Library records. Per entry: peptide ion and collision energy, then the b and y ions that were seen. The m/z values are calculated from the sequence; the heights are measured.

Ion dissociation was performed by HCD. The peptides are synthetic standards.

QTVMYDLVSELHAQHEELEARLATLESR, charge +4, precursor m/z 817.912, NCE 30
[175.119, 0.29] [y1]
[230.114, 0.54] [b2]
[262.151, 0.71] [y2]
[329.182, 0.28] [b3]
[460.222, 0.10] [b4]
[463.256, 0.05] [y12(3+)]
[508.796, 0.56] [y9(2+)]
[573.317, 0.04] [y10(2+)]
[618.322, 0.06] [y16(3+)]
[623.286, 0.06] [b5]
[629.859, 0.20] [y11(2+)]
[664.008, 0.47] [y17(3+)]
[676.362, 0.06] [y6]
[694.381, 0.16] [y12(2+)]
[701.703, 0.26] [y18(3+)]
[744.717, 0.08] [y19(3+)]
[758.902, 0.19] [y13(2+)]
[773.728, 0.83] [y20(3+)]
[789.446, 0.10] [y7]
[806.751, 0.68] [y21(3+)]
[827.431, 0.35] [y14(2+)]
[844.445, 0.46] [y22(3+)]
[882.788, 0.82] [y23(3+)]
[891.461, 0.40] [y15(2+)]
[926.979, 0.85] [y16(2+)]
[937.142, 1.00] [y24(3+)]
[980.822, 0.47] [y25(3+)]
[995.509, 0.84] [y17(2+)]
[1013.845, 0.30] [y26(3+)]
[1047.528, 0.09] [y27(3+)]
[1052.051, 0.27] [y18(2+)]
[1116.572, 0.10] [y19(2+)]
[1160.088, 0.64] [y20(2+)]
[1209.622, 0.23] [y21(2+)]

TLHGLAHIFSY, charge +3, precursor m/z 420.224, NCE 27
[182.081, 1.00] [y1]
[269.113, 0.17] [y2]
[352.198, 0.16] [b3]
[365.703, 1.00] [b7(2+)]
[422.245, 0.73] [b8(2+)]
[495.780, 0.33] [b9(2+)]
[539.296, 0.56] [b10(2+)]
[593.341, 0.11] [b6]
[730.399, 0.57] [b7]
[843.484, 0.08] [b8]

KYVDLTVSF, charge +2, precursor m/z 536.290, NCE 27
[166.086, 0.63] [y1]
[253.118, 1.00] [y2]
[292.166, 0.01] [b2]
[352.187, 0.04] [y3]
[360.700, 0.02] [b6(2+)]
[391.234, 0.06] [b3]
[410.234, 0.01] [b7(2+)]
[453.234, 0.02] [y4]
[453.750, 0.06] [b8(2+)]
[506.261, 0.04] [b4]
[566.318, 0.01] [y5]
[619.345, 0.12] [b5]
[681.345, 0.01] [y6]
[720.393, 0.24] [b6]
[780.414, 0.01] [y7]
[819.461, 0.47] [b7]
[906.493, 0.19] [b8]

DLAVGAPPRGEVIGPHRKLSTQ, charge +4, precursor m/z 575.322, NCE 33
[147.076, 0.46] [y1]
[229.118, 0.87] [b2]
[248.124, 0.09] [y2]
[300.155, 0.56] [b3]
[335.156, 0.02] [y3]
[366.722, 0.01] [y6(2+)]
[399.224, 0.04] [b4]
[435.251, 0.01] [y7(2+)]
[448.240, 0.01] [y4]
[456.245, 0.01] [b5]
[467.759, 0.01] [b10(2+)]
[483.778, 0.06] [y8(2+)]
[512.288, 0.09] [y9(2+)]
[558.985, 0.01] [y15(3+)]
[568.830, 0.03] [y10(2+)]
[574.985, 0.04] [b17(3+)]
[576.335, 0.10] [y5]
[591.336, 0.22] [y16(3+)]
[615.015, 0.08] [y17(3+)]
[618.365, 0.06] [y11(2+)]
[634.022, 1.00] [y18(3+)]
[638.356, 0.01] [b13(2+)]
[655.378, 0.02] [b19(3+)]
[667.045, 0.52] [y19(3+)]
[690.724, 0.53] [y20(3+)]
[732.436, 0.02] [y6]
[837.974, 0.01] [y15(2+)]
[869.495, 0.03] [y7]
[877.489, 0.05] [b9]
[886.500, 0.10] [y16(2+)]
[922.018, 0.01] [y17(2+)]
[934.510, 0.02] [b10]
[950.529, 0.13] [y18(2+)]
[1023.569, 0.03] [y9]

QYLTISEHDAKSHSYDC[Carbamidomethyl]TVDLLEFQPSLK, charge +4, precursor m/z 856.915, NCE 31
[147.113, 0.11] [y1]
[260.197, 0.08] [y2]
[292.129, 0.13] [b2]
[347.229, 0.05] [y3]
[405.213, 0.05] [b3]
[444.282, 1.00] [y4]
[481.271, 0.04] [y8(2+)]
[506.261, 0.05] [b4]
[572.340, 0.06] [y5]
[719.409, 0.38] [y6]
[799.384, 0.04] [b14(2+)]
[848.451, 0.64] [y7]
[914.445, 0.04] [y15(2+)]
[961.535, 0.41] [y8]
[1007.482, 0.04] [y26(3+)]
[1068.968, 0.03] [b18(2+)]
[1070.007, 0.04] [y18(2+)]
[1074.619, 0.05] [y9]
[1087.505, 0.10] [b9]
[1158.543, 0.07] [b10]
[1176.016, 0.15] [b20(2+)]
[1189.646, 0.22] [y10]
[1232.558, 0.04] [b21(2+)]

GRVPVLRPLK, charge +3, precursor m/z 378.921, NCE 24
[147.113, 0.20] [y1]
[205.629, 0.04] [b4(2+)]
[214.130, 0.02] [b2]
[255.163, 0.01] [b5(2+)]
[260.197, 0.01] [y2]
[313.198, 0.25] [b3]
[313.721, 0.02] [y5(2+)]
[357.250, 0.04] [y3]
[389.756, 0.18] [b7(2+)]
[410.251, 0.01] [b4]
[411.782, 0.04] [y7(2+)]
[438.282, 0.06] [b8(2+)]
[461.316, 0.02] [y8(2+)]
[494.824, 1.00] [b9(2+)]
[509.319, 0.09] [b5]
[513.351, 0.04] [y4]
[626.435, 0.12] [y5]
[725.503, 0.01] [y6]

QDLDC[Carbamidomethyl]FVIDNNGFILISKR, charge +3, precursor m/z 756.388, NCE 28
[175.119, 0.10] [y1]
[244.093, 0.28] [b2]
[303.214, 0.02] [y2]
[308.711, 0.05] [y5(2+)]
[357.177, 0.13] [b3]
[365.253, 0.07] [y6(2+)]
[390.246, 0.31] [y3]
[438.787, 0.04] [y7(2+)]
[467.298, 0.05] [y8(2+)]
[472.204, 0.23] [b4]
[503.330, 0.22] [y4]
[524.319, 0.05] [y9(2+)]
[581.341, 0.21] [y10(2+)]
[616.414, 0.38] [y5]
[632.234, 0.04] [b5]
[638.854, 0.49] [y11(2+)]
[695.396, 1.00] [y12(2+)]
[729.498, 0.35] [y6]
[744.930, 0.71] [y13(2+)]
[779.303, 0.07] [b6]
[818.464, 0.56] [y14(2+)]
[876.567, 0.11] [y7]
[878.371, 0.10] [b7]
[898.480, 0.35] [y15(2+)]
[933.588, 0.20] [y8]
[955.993, 0.29] [y16(2+)]
[991.455, 0.04] [b8]
[1012.535, 0.20] [y17(2+)]
[1047.631, 0.08] [y9]
[1070.049, 0.09] [y18(2+)]
[1106.482, 0.02] [b9]
[1161.674, 0.08] [y10]
[1276.701, 0.15] [y11]
[1389.785, 0.07] [y12]
[1488.853, 0.01] [y13]

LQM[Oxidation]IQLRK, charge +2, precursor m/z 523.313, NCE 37
[147.113, 0.17] [y1]
[242.150, 1.00] [b2]
[272.682, 0.02] [y4(2+)]
[303.214, 0.23] [y2]
[329.224, 0.04] [y5(2+)]
[389.185, 0.28] [b3]
[402.742, 0.11] [y6(2+)]
[416.298, 0.27] [y3]
[450.260, 0.02] [b7(2+)]
[466.771, 0.14] [y7(2+)]
[502.269, 0.04] [b4]
[544.357, 0.82] [y4]
[657.441, 0.98] [y5]
[804.476, 0.81] [y6]
[899.513, 0.02] [b7]
[932.535, 0.10] [y7]

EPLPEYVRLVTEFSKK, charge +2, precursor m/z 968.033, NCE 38
[147.113, 0.59] [y1]
[227.103, 1.00] [b2]
[275.208, 0.38] [y2]
[340.187, 0.27] [b3]
[362.240, 0.33] [y3]
[509.308, 0.29] [y4]
[798.443, 0.25] [y13(2+)]
[951.551, 0.19] [y8]
[1426.758, 0.21] [b12]
[1595.879, 0.85] [y13]